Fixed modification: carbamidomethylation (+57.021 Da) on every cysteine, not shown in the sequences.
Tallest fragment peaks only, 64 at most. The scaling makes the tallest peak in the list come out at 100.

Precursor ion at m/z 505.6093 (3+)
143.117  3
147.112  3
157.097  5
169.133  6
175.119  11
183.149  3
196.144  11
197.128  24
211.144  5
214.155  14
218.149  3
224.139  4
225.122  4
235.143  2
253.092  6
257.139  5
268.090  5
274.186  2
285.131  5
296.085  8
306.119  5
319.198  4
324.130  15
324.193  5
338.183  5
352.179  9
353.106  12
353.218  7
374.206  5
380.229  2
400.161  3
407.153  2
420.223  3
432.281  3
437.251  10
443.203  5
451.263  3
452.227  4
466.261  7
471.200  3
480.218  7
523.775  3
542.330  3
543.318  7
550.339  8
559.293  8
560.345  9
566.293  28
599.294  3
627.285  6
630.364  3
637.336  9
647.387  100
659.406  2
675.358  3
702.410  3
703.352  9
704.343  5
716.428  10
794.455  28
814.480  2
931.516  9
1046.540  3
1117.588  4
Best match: QIGVADHFPLYVR - 99%
Modifications: none
Formula: C71H107N19O18
Intensity explained: 65%
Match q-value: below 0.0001
From protein: Endonuclease/exonuclease/phosphatase domain-containing protein (B9G79_07425, A0A1Z3N7I2)
Protein positions: 351-363
Residues the ladder does not order: Q1-I2, G3-V4
Assigned peaks:
y5: 647.387
y6: 794.455
b6-18: 566.293
internal ADH: 324.130
a2: 214.155
y1: 175.119
y3: 437.251
y7: 931.516
y11^2+: 637.336
b7-18^2+: 352.179
b7-18: 703.352
y4: 550.339
y9^2+: 559.293
y7^2+: 466.261
internal DH: 253.092
internal PLY: 374.206
b7-17: 704.343
internal GV: 157.097
internal PL: 211.144
y5^2+: 324.193
b2-18: 224.139
b2-17: 225.122
y9: 1117.588
internal ADHF: 471.200
y5-17: 630.364
y8: 1046.540
internal DHF: 400.161
y3-17: 420.223
internal PL-28: 183.149
y8^2+: 523.775
b5-18: 451.263
b4-18: 380.229
y2: 274.186

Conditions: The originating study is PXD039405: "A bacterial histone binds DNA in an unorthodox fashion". Protease for the digest: trypsin. The fragments were produced by HCD.